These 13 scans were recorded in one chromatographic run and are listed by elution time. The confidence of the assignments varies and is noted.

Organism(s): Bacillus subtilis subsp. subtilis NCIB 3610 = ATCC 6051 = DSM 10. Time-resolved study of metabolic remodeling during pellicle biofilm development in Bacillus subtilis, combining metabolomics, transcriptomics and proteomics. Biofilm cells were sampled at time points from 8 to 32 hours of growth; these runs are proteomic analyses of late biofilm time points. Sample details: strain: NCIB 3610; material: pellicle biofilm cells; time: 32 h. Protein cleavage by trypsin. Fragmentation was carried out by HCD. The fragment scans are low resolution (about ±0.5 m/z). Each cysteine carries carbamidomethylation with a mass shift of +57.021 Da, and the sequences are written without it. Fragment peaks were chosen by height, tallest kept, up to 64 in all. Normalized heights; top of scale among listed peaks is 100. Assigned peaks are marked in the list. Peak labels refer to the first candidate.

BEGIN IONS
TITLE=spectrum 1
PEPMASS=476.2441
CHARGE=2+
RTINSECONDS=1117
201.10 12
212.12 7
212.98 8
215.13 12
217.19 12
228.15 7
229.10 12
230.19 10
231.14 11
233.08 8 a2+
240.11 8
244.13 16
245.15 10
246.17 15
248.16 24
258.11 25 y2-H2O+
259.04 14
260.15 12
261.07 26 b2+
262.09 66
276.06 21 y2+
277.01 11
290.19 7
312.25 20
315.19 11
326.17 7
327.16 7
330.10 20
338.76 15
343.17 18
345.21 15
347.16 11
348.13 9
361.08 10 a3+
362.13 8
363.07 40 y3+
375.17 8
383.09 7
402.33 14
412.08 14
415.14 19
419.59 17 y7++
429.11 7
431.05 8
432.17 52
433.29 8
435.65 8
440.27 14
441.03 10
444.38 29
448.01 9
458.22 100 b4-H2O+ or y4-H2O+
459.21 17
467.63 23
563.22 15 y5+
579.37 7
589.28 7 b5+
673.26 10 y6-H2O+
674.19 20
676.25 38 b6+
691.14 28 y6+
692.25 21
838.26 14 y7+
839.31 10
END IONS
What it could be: {"LM[Oxidation]QSLSEK": "65%"}

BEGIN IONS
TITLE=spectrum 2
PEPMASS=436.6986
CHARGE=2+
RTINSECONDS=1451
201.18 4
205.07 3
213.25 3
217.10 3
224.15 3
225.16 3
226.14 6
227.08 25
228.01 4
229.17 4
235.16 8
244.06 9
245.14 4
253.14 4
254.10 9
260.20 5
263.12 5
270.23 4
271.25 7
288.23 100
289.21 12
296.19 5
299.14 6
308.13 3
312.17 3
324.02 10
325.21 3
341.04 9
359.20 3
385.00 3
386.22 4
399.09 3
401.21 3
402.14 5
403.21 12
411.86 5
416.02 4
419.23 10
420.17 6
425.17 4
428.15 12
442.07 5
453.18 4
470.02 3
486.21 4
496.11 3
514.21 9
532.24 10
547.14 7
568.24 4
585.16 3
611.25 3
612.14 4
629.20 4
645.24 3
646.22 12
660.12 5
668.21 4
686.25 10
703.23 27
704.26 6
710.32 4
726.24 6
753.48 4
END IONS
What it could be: unknown

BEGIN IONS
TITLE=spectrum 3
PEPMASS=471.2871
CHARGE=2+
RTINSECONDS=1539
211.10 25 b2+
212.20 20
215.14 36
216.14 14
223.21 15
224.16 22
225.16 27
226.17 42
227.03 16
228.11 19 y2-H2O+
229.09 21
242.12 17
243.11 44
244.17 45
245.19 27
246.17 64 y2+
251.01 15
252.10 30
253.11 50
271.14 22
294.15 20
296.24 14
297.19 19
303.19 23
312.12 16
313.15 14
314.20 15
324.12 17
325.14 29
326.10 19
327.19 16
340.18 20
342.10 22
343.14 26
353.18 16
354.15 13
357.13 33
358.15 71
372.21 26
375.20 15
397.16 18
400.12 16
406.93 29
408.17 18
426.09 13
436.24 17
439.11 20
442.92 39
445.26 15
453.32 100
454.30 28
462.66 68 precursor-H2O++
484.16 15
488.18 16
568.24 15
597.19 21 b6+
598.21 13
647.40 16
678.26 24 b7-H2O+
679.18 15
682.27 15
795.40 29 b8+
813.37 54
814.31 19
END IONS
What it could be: {"IPDTAVVVK": "30%", "KLLM[Oxidation]HRK": "10%"}

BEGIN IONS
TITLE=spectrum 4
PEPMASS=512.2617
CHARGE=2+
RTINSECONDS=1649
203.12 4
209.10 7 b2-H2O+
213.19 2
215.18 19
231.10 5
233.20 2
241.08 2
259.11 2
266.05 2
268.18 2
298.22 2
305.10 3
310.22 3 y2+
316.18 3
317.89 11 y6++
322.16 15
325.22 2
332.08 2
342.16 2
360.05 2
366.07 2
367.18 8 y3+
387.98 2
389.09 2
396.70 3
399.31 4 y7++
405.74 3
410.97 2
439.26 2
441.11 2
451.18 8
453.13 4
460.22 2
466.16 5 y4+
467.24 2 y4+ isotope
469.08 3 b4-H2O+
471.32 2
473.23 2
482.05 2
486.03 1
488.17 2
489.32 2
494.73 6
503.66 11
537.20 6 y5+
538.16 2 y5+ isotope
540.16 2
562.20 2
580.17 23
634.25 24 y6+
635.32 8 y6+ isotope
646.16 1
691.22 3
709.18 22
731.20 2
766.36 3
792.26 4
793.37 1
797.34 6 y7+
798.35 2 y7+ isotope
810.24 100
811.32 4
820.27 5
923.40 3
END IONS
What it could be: {"EPYPAVGYK": "90%"}
PTMs: none
Explained intensity: 23%

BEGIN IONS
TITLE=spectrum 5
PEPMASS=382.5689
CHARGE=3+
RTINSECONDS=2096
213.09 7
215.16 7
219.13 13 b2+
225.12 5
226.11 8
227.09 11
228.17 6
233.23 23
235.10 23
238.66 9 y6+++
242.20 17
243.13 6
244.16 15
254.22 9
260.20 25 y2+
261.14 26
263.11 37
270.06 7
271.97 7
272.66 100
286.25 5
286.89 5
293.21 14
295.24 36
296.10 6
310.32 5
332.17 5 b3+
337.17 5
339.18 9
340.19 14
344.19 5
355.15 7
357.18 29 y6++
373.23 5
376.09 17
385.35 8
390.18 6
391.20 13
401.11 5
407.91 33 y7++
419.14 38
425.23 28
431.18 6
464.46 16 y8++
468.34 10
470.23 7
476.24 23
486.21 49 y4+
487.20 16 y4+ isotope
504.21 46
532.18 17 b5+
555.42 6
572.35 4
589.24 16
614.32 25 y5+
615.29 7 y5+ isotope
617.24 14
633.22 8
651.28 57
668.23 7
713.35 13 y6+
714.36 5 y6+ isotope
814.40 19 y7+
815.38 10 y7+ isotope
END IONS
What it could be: {"AFITVKPEIK": "90%"}
PTMs: none
Explained intensity: 28%

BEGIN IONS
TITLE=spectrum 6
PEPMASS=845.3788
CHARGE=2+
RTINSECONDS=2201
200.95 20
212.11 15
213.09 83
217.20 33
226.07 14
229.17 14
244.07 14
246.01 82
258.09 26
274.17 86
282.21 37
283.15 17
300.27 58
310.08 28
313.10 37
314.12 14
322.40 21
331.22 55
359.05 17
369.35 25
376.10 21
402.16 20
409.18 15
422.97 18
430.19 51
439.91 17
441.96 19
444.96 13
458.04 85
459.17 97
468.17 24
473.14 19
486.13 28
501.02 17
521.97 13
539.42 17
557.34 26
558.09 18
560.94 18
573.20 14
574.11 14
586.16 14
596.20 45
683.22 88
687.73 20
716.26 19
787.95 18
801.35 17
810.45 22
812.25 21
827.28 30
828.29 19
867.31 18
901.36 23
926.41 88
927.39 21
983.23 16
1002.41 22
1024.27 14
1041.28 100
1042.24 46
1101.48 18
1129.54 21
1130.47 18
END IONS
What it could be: no confident match

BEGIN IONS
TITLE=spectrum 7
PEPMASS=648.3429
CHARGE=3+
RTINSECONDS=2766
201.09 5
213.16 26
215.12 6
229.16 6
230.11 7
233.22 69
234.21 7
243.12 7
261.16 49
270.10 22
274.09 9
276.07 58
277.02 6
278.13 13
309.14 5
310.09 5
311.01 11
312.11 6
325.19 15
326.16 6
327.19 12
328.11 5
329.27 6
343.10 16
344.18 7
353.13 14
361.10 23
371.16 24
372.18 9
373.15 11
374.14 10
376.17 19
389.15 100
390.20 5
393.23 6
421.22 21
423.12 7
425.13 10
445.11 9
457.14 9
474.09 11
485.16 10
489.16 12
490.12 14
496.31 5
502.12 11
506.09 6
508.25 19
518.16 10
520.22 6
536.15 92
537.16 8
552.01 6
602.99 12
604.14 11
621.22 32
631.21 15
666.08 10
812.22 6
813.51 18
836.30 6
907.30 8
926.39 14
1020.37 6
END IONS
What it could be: none found

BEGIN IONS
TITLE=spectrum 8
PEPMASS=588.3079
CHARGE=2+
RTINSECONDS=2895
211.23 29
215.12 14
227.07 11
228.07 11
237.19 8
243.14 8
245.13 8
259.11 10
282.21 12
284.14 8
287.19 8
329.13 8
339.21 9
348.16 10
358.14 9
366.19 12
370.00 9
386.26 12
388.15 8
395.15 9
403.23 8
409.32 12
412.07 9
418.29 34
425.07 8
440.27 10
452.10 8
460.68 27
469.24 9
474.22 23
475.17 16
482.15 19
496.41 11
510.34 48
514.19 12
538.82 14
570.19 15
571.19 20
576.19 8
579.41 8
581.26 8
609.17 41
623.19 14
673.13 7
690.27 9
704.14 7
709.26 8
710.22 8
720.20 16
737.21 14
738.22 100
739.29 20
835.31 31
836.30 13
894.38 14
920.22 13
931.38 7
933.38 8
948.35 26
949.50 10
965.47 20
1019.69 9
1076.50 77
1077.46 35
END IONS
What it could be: unassigned

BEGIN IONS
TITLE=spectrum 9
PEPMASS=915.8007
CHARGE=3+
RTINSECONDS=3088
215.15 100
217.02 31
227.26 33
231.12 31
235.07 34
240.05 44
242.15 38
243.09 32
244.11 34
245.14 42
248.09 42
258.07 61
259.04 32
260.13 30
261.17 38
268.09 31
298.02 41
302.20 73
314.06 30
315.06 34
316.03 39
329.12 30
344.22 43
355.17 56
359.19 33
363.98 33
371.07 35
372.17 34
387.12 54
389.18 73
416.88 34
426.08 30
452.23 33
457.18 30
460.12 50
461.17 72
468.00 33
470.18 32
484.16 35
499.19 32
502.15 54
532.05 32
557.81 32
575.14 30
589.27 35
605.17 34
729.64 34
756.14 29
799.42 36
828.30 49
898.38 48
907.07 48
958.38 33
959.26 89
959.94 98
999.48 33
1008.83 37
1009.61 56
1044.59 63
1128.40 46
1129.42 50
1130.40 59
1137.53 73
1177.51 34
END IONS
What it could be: no confident match

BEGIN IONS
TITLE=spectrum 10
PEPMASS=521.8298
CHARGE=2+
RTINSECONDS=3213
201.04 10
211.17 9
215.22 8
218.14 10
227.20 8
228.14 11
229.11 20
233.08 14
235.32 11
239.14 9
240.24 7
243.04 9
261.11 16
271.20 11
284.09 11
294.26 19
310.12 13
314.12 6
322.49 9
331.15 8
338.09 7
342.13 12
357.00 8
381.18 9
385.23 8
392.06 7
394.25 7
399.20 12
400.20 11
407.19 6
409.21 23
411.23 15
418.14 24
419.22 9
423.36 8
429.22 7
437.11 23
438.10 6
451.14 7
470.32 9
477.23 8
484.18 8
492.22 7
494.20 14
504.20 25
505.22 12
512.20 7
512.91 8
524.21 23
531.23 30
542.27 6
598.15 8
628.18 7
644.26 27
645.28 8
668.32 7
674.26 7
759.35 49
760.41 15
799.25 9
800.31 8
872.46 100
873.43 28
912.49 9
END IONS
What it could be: no peptide assigned

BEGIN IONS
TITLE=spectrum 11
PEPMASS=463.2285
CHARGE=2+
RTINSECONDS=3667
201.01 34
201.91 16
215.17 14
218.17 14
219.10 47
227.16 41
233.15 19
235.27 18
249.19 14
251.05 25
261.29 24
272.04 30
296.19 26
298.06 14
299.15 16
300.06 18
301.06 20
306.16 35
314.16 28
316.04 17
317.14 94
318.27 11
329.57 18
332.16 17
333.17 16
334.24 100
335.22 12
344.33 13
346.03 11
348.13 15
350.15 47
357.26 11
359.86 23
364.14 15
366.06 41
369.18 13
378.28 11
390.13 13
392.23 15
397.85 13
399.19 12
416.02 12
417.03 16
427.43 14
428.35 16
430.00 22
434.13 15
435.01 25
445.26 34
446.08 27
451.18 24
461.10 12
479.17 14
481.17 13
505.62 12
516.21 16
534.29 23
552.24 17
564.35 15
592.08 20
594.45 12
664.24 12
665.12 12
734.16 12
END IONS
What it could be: no reliable match

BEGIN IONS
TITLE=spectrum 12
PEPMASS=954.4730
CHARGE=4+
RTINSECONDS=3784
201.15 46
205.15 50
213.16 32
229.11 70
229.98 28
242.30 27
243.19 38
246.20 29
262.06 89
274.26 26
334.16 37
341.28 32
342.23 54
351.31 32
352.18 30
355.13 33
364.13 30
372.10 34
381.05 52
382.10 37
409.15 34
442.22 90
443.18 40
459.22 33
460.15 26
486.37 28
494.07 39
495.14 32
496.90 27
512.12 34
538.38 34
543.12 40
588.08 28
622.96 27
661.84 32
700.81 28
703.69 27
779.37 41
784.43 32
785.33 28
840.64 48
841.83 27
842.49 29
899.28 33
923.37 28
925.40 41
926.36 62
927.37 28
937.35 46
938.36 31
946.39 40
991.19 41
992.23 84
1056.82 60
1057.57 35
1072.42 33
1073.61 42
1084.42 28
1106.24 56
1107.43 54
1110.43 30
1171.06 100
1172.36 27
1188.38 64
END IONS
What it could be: unknown

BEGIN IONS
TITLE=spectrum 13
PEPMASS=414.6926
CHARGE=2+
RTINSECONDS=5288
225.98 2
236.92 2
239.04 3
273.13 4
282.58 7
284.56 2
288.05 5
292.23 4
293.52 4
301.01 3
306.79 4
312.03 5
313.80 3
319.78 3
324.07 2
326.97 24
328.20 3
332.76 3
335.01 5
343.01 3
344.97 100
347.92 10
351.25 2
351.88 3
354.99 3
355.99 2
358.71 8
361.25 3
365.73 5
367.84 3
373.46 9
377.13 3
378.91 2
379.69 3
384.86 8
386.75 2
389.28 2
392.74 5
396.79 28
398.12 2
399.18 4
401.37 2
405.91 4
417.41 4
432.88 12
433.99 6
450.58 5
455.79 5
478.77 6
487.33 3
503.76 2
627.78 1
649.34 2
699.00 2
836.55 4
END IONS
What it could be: no peptide assigned